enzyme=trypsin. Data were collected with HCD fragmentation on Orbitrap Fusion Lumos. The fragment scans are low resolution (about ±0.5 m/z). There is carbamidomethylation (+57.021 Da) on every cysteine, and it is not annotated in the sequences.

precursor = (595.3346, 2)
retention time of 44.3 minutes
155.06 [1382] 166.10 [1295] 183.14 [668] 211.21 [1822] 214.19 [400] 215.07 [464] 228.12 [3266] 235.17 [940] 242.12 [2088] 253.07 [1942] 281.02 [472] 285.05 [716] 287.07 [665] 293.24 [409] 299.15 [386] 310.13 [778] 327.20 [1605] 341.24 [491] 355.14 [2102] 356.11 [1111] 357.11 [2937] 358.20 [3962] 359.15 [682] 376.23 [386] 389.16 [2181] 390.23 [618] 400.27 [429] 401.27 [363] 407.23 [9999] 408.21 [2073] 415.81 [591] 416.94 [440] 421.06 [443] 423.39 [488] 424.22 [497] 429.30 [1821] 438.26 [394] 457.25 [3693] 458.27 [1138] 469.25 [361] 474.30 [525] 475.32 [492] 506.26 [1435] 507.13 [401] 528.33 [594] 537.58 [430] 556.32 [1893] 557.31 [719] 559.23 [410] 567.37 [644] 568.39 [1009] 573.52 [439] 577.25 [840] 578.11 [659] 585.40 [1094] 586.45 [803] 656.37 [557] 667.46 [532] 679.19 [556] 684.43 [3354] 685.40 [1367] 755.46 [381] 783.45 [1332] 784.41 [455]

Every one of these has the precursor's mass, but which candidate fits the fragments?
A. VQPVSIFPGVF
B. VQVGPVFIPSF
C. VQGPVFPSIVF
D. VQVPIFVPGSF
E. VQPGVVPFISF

D, VQVPIFVPGSF. Count of matched b and y ions: 4 for A, 4 for B, 3 for C, 11 for D and 3 for E.

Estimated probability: 99%
Peak assignments: 166.10 -> y1, 211.21 -> b2-NH3, 228.12 -> b2, 235.17 -> y2-H2O, 253.07 -> y2, 299.15 -> a3, 327.20 -> b3, 389.16 -> y4-H2O, 390.23 -> y4-H2O iso1, 407.23 -> y4, 408.21 -> y4 iso1, 424.22 -> b4, 506.26 -> y5, 507.13 -> y5 iso1, 656.37 -> a6, 667.46 -> b6-NH3, 684.43 -> b6, 685.40 -> b6 iso1, 755.46 -> a7, 783.45 -> b7, 784.41 -> b7 iso1